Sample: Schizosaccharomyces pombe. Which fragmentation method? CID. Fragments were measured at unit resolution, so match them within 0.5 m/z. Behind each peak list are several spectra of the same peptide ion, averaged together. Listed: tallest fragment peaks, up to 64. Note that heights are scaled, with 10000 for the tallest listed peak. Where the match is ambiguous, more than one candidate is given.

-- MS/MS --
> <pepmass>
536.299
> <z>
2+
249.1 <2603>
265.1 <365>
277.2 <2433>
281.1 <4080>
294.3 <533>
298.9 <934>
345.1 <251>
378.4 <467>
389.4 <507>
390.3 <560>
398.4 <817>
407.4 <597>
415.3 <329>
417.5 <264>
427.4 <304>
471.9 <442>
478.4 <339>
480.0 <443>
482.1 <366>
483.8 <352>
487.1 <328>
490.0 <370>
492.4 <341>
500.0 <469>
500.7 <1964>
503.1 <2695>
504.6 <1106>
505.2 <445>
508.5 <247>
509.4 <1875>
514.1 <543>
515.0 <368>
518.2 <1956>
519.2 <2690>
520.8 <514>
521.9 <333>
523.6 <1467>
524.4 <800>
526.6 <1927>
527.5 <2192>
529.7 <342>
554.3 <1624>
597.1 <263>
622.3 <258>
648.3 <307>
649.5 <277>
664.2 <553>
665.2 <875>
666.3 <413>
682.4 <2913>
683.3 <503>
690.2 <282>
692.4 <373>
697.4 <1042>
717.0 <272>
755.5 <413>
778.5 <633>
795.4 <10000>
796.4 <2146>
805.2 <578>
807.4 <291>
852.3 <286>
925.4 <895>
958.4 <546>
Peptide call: LYLQFLM[Oxidation]K
Estimated probability: 99%
Mods: oxidation on M7
Formula: C52H82N10O12S
Calculated mass: 1070.5834 Da
Protein: Pre-mRNA-splicing factor cwf3 (cwf3, Q9P7R9)
Order taken from the database: none
Fragment assignments:
y2: 294.3
y3: 407.4
y4: 554.3
y5: 682.4
y6: 795.4
y6^2: 398.4
y7: 958.4
b2: 277.2
b4: 518.2
b7: 925.4
b5-NH3: 648.3
a2: 249.1
b5 or y5-NH3: 665.2
parent-H2O^2: 527.5
y5+i: 683.3
y6+i: 796.4